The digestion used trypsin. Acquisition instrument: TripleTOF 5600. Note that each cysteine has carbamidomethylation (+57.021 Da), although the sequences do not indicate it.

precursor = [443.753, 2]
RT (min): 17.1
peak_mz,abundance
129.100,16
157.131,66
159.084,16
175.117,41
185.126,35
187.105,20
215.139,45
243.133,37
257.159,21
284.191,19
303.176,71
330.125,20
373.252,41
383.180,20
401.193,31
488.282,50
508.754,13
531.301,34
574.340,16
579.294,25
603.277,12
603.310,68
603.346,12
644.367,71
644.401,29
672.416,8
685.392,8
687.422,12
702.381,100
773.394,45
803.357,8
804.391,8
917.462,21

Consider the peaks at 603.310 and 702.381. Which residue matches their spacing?
The peaks are 99.071 apart, matching valine (V) with residue mass 99.068.

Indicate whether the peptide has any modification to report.
Modifications to report: none.

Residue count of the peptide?
The peptide is 8 residues long.

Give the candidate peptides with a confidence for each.
ALVDDVVR (prob. 0.99)

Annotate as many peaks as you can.
a2 = 157.131; y1 = 175.117; b2 = 185.126; y2-NH3 = 257.159; b3 = 284.191; int. VDD = 330.125; y3 = 373.252; y4 = 488.282; y5 = 603.310; y6 = 702.381

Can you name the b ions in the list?
b2 and b3.

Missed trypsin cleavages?
Count: 0.

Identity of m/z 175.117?
The peak at m/z 175.117 is assigned to y1, which represents the last residue (R), charge 1+.